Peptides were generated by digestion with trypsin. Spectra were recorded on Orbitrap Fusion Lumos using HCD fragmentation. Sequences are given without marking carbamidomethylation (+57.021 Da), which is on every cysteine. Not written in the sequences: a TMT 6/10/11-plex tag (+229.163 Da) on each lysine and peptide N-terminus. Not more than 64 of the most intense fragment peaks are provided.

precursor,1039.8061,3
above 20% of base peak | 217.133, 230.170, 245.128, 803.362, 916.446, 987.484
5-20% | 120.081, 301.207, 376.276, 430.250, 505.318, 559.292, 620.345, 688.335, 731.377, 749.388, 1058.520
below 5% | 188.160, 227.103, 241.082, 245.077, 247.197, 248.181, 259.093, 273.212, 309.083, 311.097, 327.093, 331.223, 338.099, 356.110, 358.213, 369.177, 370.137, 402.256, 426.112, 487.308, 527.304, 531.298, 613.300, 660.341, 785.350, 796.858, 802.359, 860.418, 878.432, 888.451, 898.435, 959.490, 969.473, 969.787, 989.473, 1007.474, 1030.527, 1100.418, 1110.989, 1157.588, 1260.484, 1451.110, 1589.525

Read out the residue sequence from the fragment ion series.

Neutral mass 3116.396 Da (precursor m/z 1039.8061, 3+).

y-ion series, C-terminus onward, starting at 19.018 (water plus a proton):
y1 376.276: +357.258 = K(+229.16)
y2 505.318: +129.042 = E
y3 620.345: +115.027 = D
y4 749.388: +129.043 = E
y5 878.432: +129.044 = E
y6 1007.474: +129.042 = E
Spacing between the final y ion and MH+: 2109.93 = an open gap

b ladder (N-terminus first), start = proton (1.007):
b1 301.207: +300.200 = A with the terminal +229.16
b2 430.250: +129.043 = E
b3 559.292: +129.042 = E
b4 688.335: +129.043 = E
b5 803.362: +115.027 = D
b6 916.446: +113.084 = L/I
b7 987.484: +71.038 = A
b8 1058.520: +71.036 = A
b9 1157.588: +99.068 = V

Given the precursor mass, the b ion at 1157.588 and the y ion at 1007.474 break bonds that are 953.35 apart: an open gap

From these steps alone: AEEEDLAAV(953.35 Da)EEEDEK. I and L are not distinguished.

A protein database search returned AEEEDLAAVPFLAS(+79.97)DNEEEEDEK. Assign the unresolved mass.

- PFLAS(+79.97)DNE: calculated 953.353, observed 953.35
Whole peptide: calculated 3116.400 Da, measured 3116.396.

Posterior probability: 0.99
Marked peaks:
  803.362 b5
  230.170 intact tag
  916.446 b6
  217.133 internal PF-CO
  987.484 b7
  245.128 internal PF
  1058.520 b8
  505.318 y2
  376.276 y1
  559.292 b3
  430.250 b2
  688.335 b4
  620.345 y3
  120.081 F immonium
  301.207 b1
  731.377 y4-H2O
  749.388 y4
  358.213 internal PFL
  531.298 a3
  402.256 a2
  878.432 y5
  660.341 a4
  1007.474 y6
  785.350 b5-H2O
  273.212 a1
  487.308 y2-H2O
  888.451 a6
  259.093 internal EE
  860.418 y5-H2O
  241.082 internal EE-H2O
  245.077 internal ED
  959.490 a7
  1157.588 b9
  969.473 b7-H2O
  898.435 b6-H2O
  1030.527 a8